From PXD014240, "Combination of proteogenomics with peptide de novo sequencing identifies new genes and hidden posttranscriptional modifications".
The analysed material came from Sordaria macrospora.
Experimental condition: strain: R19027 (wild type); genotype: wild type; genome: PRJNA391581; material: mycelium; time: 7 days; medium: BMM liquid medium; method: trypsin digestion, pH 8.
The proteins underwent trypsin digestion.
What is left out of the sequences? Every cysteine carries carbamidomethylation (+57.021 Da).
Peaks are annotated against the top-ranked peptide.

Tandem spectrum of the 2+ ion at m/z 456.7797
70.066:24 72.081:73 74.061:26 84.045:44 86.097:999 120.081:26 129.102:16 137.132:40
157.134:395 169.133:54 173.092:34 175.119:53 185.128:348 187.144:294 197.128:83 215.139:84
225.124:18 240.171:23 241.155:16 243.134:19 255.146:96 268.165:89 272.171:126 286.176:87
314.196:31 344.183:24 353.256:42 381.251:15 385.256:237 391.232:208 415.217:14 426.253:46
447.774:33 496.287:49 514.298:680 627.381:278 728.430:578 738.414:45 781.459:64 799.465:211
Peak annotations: 175.12: y1; 272.17: y2; 385.26: y3; 514.30: y4; 627.38: y5; 314.20: y5^2+; 728.43: y6; 799.47: y7; 185.13: b2; 286.18: b3; 255.15: y2-17; 496.29: y4-18; 781.46: y7-18; 391.23: y7-18^2+; 268.17: b3-18; 381.25: b4-18; 157.13: a2; 447.77: parent-18^2+; 173.09: AT internal; 187.14: TI-28 internal; 197.13: TI-18 internal; 215.14: TI internal; 225.12: IE-18 internal; 243.13: IE internal; 344.18: TIE internal; 415.22: ATIE internal; 70.07: P immonium; 74.06: T immonium; 84.05: E-18 immonium; 86.10: L/I immonium
Likeliest peptide: IATIELPR
ID confidence: high, 99%
Chemical formula: C41H73N11O12 | Share of listed intensity explained: 93% | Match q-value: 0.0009 | Source protein: Importin-95 (SMACR_05454, A0A8S8ZI08) | Location: 122-129 | Measured neutral mass: 911.545 Da | Residues whose order the peaks leave open: none